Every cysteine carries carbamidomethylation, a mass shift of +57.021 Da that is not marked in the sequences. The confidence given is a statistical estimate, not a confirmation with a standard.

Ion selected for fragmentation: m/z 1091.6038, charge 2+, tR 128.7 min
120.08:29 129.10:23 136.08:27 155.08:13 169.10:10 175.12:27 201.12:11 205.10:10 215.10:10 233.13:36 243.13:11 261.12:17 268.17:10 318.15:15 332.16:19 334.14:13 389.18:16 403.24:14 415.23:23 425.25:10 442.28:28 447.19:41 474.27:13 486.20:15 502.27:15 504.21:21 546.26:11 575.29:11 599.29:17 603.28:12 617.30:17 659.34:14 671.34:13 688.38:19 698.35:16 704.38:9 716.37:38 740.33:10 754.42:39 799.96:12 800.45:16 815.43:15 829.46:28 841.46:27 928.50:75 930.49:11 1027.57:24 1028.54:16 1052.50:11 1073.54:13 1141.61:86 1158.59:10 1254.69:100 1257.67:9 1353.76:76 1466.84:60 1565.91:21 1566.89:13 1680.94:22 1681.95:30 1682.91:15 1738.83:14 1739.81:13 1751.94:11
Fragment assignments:
175.12	y1
442.28	y4
754.42	y7
841.46	y8
928.50	y9
1141.61	y11
1254.69	y12
1353.76	y13
1466.84	y14
1565.91	y15
1680.94	y16
268.17	b3
502.27	b5
617.30	b6
716.37	b7
829.46	b8
425.25	y4-NH3
599.29	b6-H2O
698.35	b7-H2O
474.27	a5
155.08	internal GP
215.10	internal DV
233.13	internal PY-CO
261.12	internal PY
318.15	internal GPY
332.16	internal PYA
389.18	internal GPYA
447.19	internal PYAD
546.26	internal PYADV
659.34	internal PYADVL
136.08	Imm-Y
1681.95	y16 13C
Proposed peptide: LGPYADVLVINVSSPNTPGLR (99%)
Error: +6.3 ppm
Matched intensity: 68%
Bonds covered: 12 of 20
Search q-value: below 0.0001
From protein: Dihydroorotate dehydrogenase (quinone), mitochondrial (URA9, Q874I4)
Species: Candida albicans
Stretches of unproven order: L1-P3, Y4-A5, N11-V12, P15-T17, P18-L20

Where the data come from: Species of origin: Candida albicans. Recorded for this sample: material: isolated mitochondria; extract: FASP trypsin digest. Digested with trypsin. MS instrument: LTQ Orbitrap Elite | fragmentation: HCD.